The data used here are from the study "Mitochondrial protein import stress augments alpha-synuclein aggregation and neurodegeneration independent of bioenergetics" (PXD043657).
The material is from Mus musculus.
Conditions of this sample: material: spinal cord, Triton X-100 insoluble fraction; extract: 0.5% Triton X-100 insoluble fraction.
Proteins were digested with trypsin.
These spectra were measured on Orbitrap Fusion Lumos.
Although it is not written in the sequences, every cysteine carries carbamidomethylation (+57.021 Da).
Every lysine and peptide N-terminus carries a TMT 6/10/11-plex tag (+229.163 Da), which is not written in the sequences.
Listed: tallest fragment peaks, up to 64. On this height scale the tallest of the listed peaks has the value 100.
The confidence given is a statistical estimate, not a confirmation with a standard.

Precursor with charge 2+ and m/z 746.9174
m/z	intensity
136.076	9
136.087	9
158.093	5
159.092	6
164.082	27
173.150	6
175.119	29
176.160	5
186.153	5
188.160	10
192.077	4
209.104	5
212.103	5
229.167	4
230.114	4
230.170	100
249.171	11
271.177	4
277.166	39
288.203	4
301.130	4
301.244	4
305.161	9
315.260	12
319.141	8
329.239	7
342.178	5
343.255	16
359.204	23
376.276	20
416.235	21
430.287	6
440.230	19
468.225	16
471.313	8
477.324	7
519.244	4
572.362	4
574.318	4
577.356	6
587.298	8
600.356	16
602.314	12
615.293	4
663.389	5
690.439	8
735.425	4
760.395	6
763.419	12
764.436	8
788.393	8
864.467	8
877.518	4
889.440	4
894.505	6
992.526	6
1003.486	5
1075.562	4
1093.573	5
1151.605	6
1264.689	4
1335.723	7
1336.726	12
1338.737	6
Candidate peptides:
#1 VTFLVTEDPSR - 90%
PTMs: only the fixed ones; Explained intensity: 29%; Backbone bonds with an ion: 6 of 10; Stretches of unproven order: V5-D8, P9-S10
Explained peaks:
mz,ion
158.093,y1-NH3
175.119,y1
230.170,intact tag
301.244,a1
329.239,b1
342.178,y3-NH3
359.204,y3
430.287,b2
577.356,b3
690.439,b4